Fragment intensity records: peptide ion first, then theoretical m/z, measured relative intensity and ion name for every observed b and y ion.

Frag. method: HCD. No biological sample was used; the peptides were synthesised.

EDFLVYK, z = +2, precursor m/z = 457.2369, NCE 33
pico m/z 310.176, int. 100 y2 | pico m/z 147.113, int. 65 y1 | pico m/z 409.245, int. 49 y3 | pico m/z 522.329, int. 24 y4 | pico m/z 669.397, int. 15 y5 | pico m/z 245.077, int. 7 b2 | pico m/z 784.424, int. 4 y6 | pico m/z 392.145, int. 3 b3
pico m/z 505.229, int. 1 b4

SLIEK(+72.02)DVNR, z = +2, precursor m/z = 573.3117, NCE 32
pico m/z 832.416, int. 100 y6 | pico m/z 201.123, int. 78 b2 | pico m/z 703.373, int. 62 y5 | pico m/z 945.500, int. 57 y7 | pico m/z 503.257, int. 30 y4 | pico m/z 314.207, int. 20 b3 | pico m/z 388.230, int. 18 y3 | pico m/z 175.119, int. 15 y1
pico m/z 473.254, int. 14 y7²⁺ | pico m/z 289.162, int. 12 y2 | pico m/z 352.190, int. 8 y5²⁺ | pico m/z 443.250, int. 5 b4 | pico m/z 416.712, int. 5 y6²⁺ | pico m/z 529.796, int. 1 y8²⁺ | pico m/z 429.234, int. 1 b7²⁺ | pico m/z 1058.584, int. 1 y8
pico m/z 758.393, int. 1 b6 | pico m/z 643.366, int. 1 b5 | pico m/z 857.461, int. 1 b7 | pico m/z 252.132, int. 1 y4²⁺ | pico m/z 971.504, int. 1 b8

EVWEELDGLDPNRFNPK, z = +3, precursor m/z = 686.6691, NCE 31
pico m/z 872.474, int. 100 y7 | pico m/z 244.166, int. 93 y2 | pico m/z 436.741, int. 84 y7²⁺ | pico m/z 229.118, int. 75 b2 | pico m/z 757.884, int. 72 y13²⁺ | pico m/z 579.307, int. 70 y10²⁺ | pico m/z 147.113, int. 54 y1 | pico m/z 693.362, int. 48 y12²⁺
pico m/z 822.405, int. 44 y14²⁺ | pico m/z 636.820, int. 42 y11²⁺ | pico m/z 915.444, int. 31 y15²⁺ | pico m/z 987.501, int. 30 y8 | pico m/z 415.198, int. 21 b3 | pico m/z 358.208, int. 14 y3 | pico m/z 550.796, int. 12 y9²⁺ | pico m/z 673.283, int. 11 b5
pico m/z 958.415, int. 11 b8 | pico m/z 964.979, int. 9 y16²⁺ | pico m/z 505.277, int. 8 y4 | pico m/z 1157.606, int. 8 y10 | pico m/z 494.254, int. 6 y8²⁺ | pico m/z 775.421, int. 2 y6 | pico m/z 956.447, int. 2 b16²⁺ | pico m/z 1283.579, int. 1 b11
pico m/z 850.899, int. 1 b14²⁺ | pico m/z 1186.526, int. 1 b10

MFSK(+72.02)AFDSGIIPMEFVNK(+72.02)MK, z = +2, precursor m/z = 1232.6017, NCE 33
pico m/z 1195.585, int. 100 y9 | pico m/z 1308.669, int. 31 y10 | pico m/z 592.312, int. 27 y4 | pico m/z 147.113, int. 23 y1 | pico m/z 1478.775, int. 19 y12 | pico m/z 279.116, int. 18 b2 | pico m/z 1565.807, int. 16 y13 | pico m/z 478.269, int. 16 y3
pico m/z 838.449, int. 15 y6

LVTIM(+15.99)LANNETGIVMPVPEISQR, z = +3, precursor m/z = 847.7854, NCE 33
pico m/z 925.510, int. 100 y8 | pico m/z 729.389, int. 37 y6 | pico m/z 1056.551, int. 28 y9 | pico m/z 1155.619, int. 18 y10 | pico m/z 365.198, int. 11 y6²⁺ | pico m/z 1273.646, int. 9 b12 | pico m/z 175.119, int. 7 y1 | pico m/z 213.160, int. 6 b2
pico m/z 503.294, int. 4 y4 | pico m/z 828.457, int. 4 y7 | pico m/z 314.207, int. 4 b3 | pico m/z 687.411, int. 3 b6 | pico m/z 1115.577, int. 3 b10 | pico m/z 758.448, int. 3 b7 | pico m/z 1325.725, int. 3 y12 | pico m/z 574.327, int. 2 b5
pico m/z 986.534, int. 2 b9 | pico m/z 528.779, int. 2 y9²⁺ | pico m/z 390.210, int. 2 y3 | pico m/z 632.336, int. 2 y5 | pico m/z 872.491, int. 2 b8 | pico m/z 427.292, int. 2 b4 | pico m/z 1386.730, int. 1 b13 | pico m/z 1426.772, int. 1 y13
pico m/z 303.178, int. 1 y2

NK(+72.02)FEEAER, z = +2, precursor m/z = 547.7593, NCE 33
pico m/z 780.352, int. 100 y6 | pico m/z 633.284, int. 37 y5 | pico m/z 315.166, int. 36 b2 | pico m/z 504.241, int. 16 y4 | pico m/z 175.119, int. 13 y1 | pico m/z 375.199, int. 12 y3 | pico m/z 980.468, int. 5 y7 | pico m/z 462.235, int. 5 b3
pico m/z 490.738, int. 4 y7²⁺ | pico m/z 304.162, int. 3 y2 | pico m/z 720.320, int. 1 b5 | pico m/z 591.277, int. 1 b4 | pico m/z 390.680, int. 1 y6²⁺

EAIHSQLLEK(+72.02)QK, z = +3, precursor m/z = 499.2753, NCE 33
pico m/z 604.330, int. 100 y4 | pico m/z 717.414, int. 58 y5 | pico m/z 475.287, int. 48 y3 | pico m/z 147.113, int. 28 y1 | pico m/z 275.171, int. 20 y2 | pico m/z 666.321, int. 14 b6 | pico m/z 779.405, int. 13 b7 | pico m/z 830.498, int. 9 y6
pico m/z 1045.589, int. 6 y8 | pico m/z 591.828, int. 4 y9²⁺ | pico m/z 451.230, int. 4 b4 | pico m/z 359.211, int. 3 y5²⁺ | pico m/z 201.087, int. 2 b2 | pico m/z 226.119, int. 1 b4²⁺

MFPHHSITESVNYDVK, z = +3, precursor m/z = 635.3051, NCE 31
pico m/z 1080.493, int. 100 b9 | pico m/z 246.181, int. 81 y2 | pico m/z 147.113, int. 59 y1 | pico m/z 696.344, int. 32 y12²⁺ | pico m/z 813.400, int. 31 y14²⁺ | pico m/z 638.314, int. 29 y5 | pico m/z 824.415, int. 27 y7 | pico m/z 1254.621, int. 22 y11
pico m/z 584.266, int. 21 b10²⁺ | pico m/z 361.208, int. 21 y3 | pico m/z 737.383, int. 18 y6 | pico m/z 540.750, int. 18 b9²⁺ | pico m/z 279.116, int. 17 b2 | pico m/z 1054.505, int. 15 y9 | pico m/z 953.457, int. 13 y8 | pico m/z 1391.680, int. 12 y12
pico m/z 1167.589, int. 10 y10 | pico m/z 650.287, int. 8 b5 | pico m/z 524.271, int. 8 y4 | pico m/z 1380.636, int. 7 b12 | pico m/z 412.711, int. 7 y7²⁺ | pico m/z 850.403, int. 6 b7 | pico m/z 764.873, int. 6 y13²⁺ | pico m/z 584.298, int. 5 y10²⁺
pico m/z 951.451, int. 5 b8 | pico m/z 737.319, int. 3 b6

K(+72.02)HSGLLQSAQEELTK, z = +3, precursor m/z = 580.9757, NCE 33
pico m/z 747.388, int. 100 y6 | pico m/z 595.320, int. 70 b5 | pico m/z 818.425, int. 63 y7 | pico m/z 905.457, int. 42 y8 | pico m/z 708.404, int. 39 b6 | pico m/z 147.113, int. 17 y1 | pico m/z 619.330, int. 17 y5 | pico m/z 338.182, int. 17 b2
pico m/z 248.160, int. 12 y2 | pico m/z 361.245, int. 11 y3 | pico m/z 490.287, int. 9 y4 | pico m/z 482.236, int. 9 b4 | pico m/z 836.462, int. 7 b7 | pico m/z 1033.516, int. 5 y9 | pico m/z 354.706, int. 4 b6²⁺ | pico m/z 425.214, int. 3 b3
pico m/z 462.251, int. 3 b8²⁺ | pico m/z 418.735, int. 2 b7²⁺ | pico m/z 374.198, int. 2 y6²⁺ | pico m/z 923.495, int. 2 b8

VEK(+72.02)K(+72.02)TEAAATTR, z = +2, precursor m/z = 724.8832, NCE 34
pico m/z 820.416, int. 100 y8 | pico m/z 1020.532, int. 59 y9 | pico m/z 719.368, int. 29 y7 | pico m/z 590.326, int. 24 y6 | pico m/z 429.234, int. 24 b3 | pico m/z 1220.648, int. 23 y10 | pico m/z 519.289, int. 14 y5 | pico m/z 175.119, int. 11 y1
pico m/z 448.251, int. 11 y4 | pico m/z 610.828, int. 10 y10²⁺ | pico m/z 229.118, int. 8 b2 | pico m/z 377.214, int. 7 y3 | pico m/z 276.167, int. 5 y2 | pico m/z 629.350, int. 2 b4 | pico m/z 1349.691, int. 2 y11 | pico m/z 360.188, int. 1 y7²⁺
pico m/z 510.770, int. 1 y9²⁺ | pico m/z 730.398, int. 1 b5

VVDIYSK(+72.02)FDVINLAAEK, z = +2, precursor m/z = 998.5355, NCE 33
pico m/z 314.171, int. 100 b3 | pico m/z 1119.604, int. 40 y10 | pico m/z 1406.753, int. 34 y12 | pico m/z 645.357, int. 28 y6 | pico m/z 972.536, int. 24 y9 | pico m/z 199.144, int. 23 b2 | pico m/z 418.230, int. 21 y4 | pico m/z 758.441, int. 18 y7
pico m/z 1569.816, int. 18 y13 | pico m/z 1319.721, int. 14 y11 | pico m/z 147.113, int. 13 y1 | pico m/z 427.255, int. 12 b4 | pico m/z 347.193, int. 11 y3 | pico m/z 531.314, int. 11 y5 | pico m/z 857.509, int. 10 y8 | pico m/z 276.155, int. 5 y2
pico m/z 1682.900, int. 2 y14 | pico m/z 590.318, int. 2 b5 | pico m/z 570.285, int. 2 b9²⁺

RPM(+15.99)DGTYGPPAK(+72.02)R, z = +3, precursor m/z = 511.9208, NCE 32
pico m/z 543.325, int. 100 y4 | pico m/z 320.692, int. 63 y5²⁺ | pico m/z 640.378, int. 46 y5 | pico m/z 674.293, int. 37 b6 | pico m/z 894.377, int. 34 b8 | pico m/z 175.119, int. 30 y1 | pico m/z 697.399, int. 29 y6 | pico m/z 837.356, int. 13 b7
pico m/z 272.166, int. 9 y4²⁺ | pico m/z 349.203, int. 8 y6²⁺ | pico m/z 447.692, int. 8 b8²⁺ | pico m/z 860.462, int. 4 y7 | pico m/z 287.126, int. 4 b5²⁺ | pico m/z 254.161, int. 4 b2 | pico m/z 516.224, int. 4 b4 | pico m/z 573.245, int. 3 b5
pico m/z 375.235, int. 3 y2 | pico m/z 419.182, int. 3 b7²⁺ | pico m/z 401.197, int. 2 b3 | pico m/z 337.650, int. 2 b6²⁺ | pico m/z 481.259, int. 1 y8²⁺ | pico m/z 544.745, int. 1 b10²⁺ | pico m/z 689.327, int. 1 y12²⁺

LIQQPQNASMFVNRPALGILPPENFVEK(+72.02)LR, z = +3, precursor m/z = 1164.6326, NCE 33
pico m/z 1505.303, int. 100 y26²⁺ | pico m/z 1300.690, int. 72 y10 | pico m/z 650.848, int. 23 y10²⁺ | pico m/z 1300.207, int. 22 y22²⁺ | pico m/z 355.234, int. 18 b3 | pico m/z 1392.747, int. 16 y24²⁺ | pico m/z 227.175, int. 15 b2 | pico m/z 175.119, int. 12 y1
pico m/z 1203.637, int. 10 y9 | pico m/z 1335.725, int. 10 y23²⁺ | pico m/z 1191.171, int. 9 y20²⁺ | pico m/z 488.319, int. 8 y3 | pico m/z 1413.774, int. 8 y11 | pico m/z 977.541, int. 8 y7 | pico m/z 1256.691, int. 7 y21²⁺ | pico m/z 1865.053, int. 6 y16
pico m/z 1569.332, int. 6 y27²⁺ | pico m/z 1583.879, int. 6 y13 | pico m/z 1456.776, int. 6 y25²⁺ | pico m/z 1068.102, int. 5 y18²⁺ | pico m/z 483.293, int. 4 b4 | pico m/z 1633.361, int. 4 y28²⁺ | pico m/z 1117.636, int. 3 y19²⁺ | pico m/z 602.322, int. 3 y9²⁺
pico m/z 617.362, int. 3 y4 | pico m/z 1011.081, int. 3 y17²⁺ | pico m/z 1696.963, int. 2 y14 | pico m/z 1106.584, int. 2 y8 | pico m/z 288.203, int. 2 y2 | pico m/z 716.430, int. 2 y5